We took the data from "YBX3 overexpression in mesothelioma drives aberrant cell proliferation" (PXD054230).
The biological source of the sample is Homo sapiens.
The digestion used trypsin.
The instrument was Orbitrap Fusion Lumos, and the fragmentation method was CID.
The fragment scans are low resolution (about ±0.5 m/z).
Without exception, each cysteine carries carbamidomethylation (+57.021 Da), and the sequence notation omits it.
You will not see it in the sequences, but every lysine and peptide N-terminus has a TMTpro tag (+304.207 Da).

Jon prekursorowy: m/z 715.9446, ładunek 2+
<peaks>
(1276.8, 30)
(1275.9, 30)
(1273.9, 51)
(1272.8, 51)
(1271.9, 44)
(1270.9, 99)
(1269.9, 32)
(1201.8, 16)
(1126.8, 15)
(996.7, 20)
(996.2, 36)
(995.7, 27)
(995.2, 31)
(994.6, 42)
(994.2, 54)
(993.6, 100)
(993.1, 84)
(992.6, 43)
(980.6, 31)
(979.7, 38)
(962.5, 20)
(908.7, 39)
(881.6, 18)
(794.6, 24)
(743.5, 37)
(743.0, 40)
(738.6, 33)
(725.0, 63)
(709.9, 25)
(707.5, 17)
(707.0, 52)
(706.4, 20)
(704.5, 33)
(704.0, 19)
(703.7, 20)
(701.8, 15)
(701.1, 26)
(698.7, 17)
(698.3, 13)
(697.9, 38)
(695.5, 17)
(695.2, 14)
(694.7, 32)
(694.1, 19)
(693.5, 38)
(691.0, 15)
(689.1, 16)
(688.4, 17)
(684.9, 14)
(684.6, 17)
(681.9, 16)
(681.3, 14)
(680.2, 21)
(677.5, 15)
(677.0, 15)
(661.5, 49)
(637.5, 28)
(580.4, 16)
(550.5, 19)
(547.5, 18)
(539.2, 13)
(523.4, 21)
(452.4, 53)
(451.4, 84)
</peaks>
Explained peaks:
y1: 451.4
b2: 523.4
y2: 550.5
b3: 580.4
y3: 637.5
b4: 693.5
parent-H2O²⁺: 707.0
y4: 738.6
b5: 794.6
b6: 881.6
y6: 908.7
y7: 979.7
Assignment: FAGLTSVK
Confidence: 0.99
Mods: only the fixed ones
Elemental formula: C54[13C]14H113N11[15N]4O17
Calculated mass: 1429.8790 Da
Intensity explained: 20%
Backbone bonds with an ion: 7 of 7
Protein's organism: Homo sapiens
Measured neutral mass: 1429.875 Da